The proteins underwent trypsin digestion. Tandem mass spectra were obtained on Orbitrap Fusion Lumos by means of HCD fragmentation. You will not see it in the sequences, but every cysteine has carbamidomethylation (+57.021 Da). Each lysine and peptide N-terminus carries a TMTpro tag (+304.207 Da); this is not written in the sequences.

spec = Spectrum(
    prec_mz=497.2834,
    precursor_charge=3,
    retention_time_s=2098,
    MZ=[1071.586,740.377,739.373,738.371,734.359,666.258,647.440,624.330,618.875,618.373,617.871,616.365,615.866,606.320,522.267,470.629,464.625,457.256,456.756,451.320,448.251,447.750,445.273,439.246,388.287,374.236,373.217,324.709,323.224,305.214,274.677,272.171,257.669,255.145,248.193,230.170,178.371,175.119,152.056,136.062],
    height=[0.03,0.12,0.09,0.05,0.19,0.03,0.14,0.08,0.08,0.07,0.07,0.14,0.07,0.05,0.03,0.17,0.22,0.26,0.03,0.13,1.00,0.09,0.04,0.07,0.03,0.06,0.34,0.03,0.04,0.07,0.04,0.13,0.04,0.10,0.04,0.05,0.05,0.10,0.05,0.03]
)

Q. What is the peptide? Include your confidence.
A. RSQS[Phospho]PVK
Estimated confidence: 90%
Also possible: none found

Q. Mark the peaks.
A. {"451.320": "y1", "647.440": "y3", "274.677": "b2++", "373.217": "b4-H3PO4++", "464.625": "parent-H3PO4+++", "305.214": "whole tag"}

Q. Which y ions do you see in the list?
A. y1 and y3.